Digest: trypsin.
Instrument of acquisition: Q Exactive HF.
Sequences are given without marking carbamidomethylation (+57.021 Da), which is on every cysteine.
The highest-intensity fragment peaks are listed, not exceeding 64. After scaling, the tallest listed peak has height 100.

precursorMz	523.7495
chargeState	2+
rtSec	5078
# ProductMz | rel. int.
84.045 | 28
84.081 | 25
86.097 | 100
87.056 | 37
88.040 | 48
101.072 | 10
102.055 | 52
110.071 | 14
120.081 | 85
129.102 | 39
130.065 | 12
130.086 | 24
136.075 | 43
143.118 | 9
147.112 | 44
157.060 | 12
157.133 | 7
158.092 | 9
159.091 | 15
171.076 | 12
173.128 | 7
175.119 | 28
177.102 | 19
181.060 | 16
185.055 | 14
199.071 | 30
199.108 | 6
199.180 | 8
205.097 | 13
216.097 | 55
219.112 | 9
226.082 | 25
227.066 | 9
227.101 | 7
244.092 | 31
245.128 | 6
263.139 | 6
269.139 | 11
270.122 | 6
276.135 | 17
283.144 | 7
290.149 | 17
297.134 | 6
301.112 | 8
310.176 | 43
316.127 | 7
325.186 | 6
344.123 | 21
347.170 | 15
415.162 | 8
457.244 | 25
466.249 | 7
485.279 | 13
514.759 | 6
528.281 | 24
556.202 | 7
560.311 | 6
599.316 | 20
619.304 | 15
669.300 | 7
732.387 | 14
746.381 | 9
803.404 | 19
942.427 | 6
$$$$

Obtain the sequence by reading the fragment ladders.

For the precursor at m/z 523.7495 in charge state 2+, the neutral mass is 1045.484 Da.

We read the y series from the C-terminus, starting from water plus a proton (19.018):
y1 147.112: +128.094 = K
y2 310.176: +163.064 = Y
y3 457.244: +147.068 = F
y4 528.281: +71.037 = A
y5 599.316: +71.035 = A
y6 746.381: +147.065 = F
y7 803.404: +57.023 = G
Delta (MH+ - last y): 243.09 = a gap that fits D + Q, or E + N, or G + W (order open)

We read the b series from the N-terminus, starting from a proton (1.007):
b2 244.092: +243.085 = a gap that fits D + Q, or E + N, or G + W (order open)
b3 301.112: +57.020 = G

Together the steps give <gap 243.085>GFAAFYK, with each open stretch written as its mass.

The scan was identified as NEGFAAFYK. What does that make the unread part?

- NE: calculated 243.086, observed 243.085
The peptide's calculated mass is 1045.487 Da.

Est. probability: 99%
Fragment assignments:
84.045,immonium E-H2O
84.081,immonium K-NH3
87.056,a1
102.055,immonium E
120.081,immonium F
129.102,y1-H2O
130.086,y1-NH3
136.075,immonium Y
147.112,y1
216.097,a2
226.082,b2-H2O
227.066,b2-NH3
244.092,b2
276.135,int GFA
290.149,int FAA
301.112,b3
310.176,y2
347.170,int GFAA
457.244,y3
528.281,y4
599.316,y5
746.381,y6
803.404,y7